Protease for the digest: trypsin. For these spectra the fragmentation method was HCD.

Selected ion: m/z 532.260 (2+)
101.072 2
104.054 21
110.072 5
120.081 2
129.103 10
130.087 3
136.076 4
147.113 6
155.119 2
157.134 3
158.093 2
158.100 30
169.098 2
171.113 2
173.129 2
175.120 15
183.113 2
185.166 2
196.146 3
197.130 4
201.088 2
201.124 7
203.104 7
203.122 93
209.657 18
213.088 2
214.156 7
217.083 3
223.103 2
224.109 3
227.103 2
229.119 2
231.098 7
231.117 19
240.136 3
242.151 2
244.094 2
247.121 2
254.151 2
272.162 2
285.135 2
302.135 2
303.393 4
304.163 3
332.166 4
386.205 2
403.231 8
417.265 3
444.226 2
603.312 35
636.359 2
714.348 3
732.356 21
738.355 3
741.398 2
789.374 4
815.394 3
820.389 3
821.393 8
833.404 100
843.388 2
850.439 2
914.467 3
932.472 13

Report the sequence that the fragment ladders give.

The precursor ion (m/z 532.260, charge 2+) has a neutral mass of 1062.505 Da.

Take water plus a proton (19.018) as the start and read the y series from the C-terminus:
y1 175.120: +156.102 = R
y2 304.163: +129.043 = E
y3 403.231: +99.068 = V
y5 603.312: +200.081 = maybe A + E; order not shown
y6 732.356: +129.044 = E
y7 833.404: +101.048 = T
y8 932.472: +99.068 = V
From the last y ion to the whole peptide (MH+): 131.04 = M

b ladder as read from the N-terminus, with a proton (1.007) as the base:
b2 231.117: +230.110 = maybe E + T, or M + V; order not shown
b3 332.166: +101.049 = T

Partial sequence: MVTE{200.081}VER.

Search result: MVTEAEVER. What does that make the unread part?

Gap 200.081 -> AE (200.080)
Whole peptide: calculated 1062.502 Da, measured 1062.505.

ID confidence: 99%
Peak labels:
104.054	immonium M
158.093	y1-NH3
173.129	int(VT-CO)
175.120	y1
183.113	int(VT-H2O)
201.088	int(EA)
201.124	int(VT)
203.104	int(TE-CO)
203.122	a2
213.088	int(TE-H2O)
229.119	int(EV)
231.098	int(TE)
231.117	b2
302.135	int(TEA)
304.163	y2
332.166	b3
386.205	y3-NH3
403.231	y3
603.312	y5
714.348	y6-H2O
732.356	y6
815.394	y7-H2O
833.404	y7
914.467	y8-H2O
932.472	y8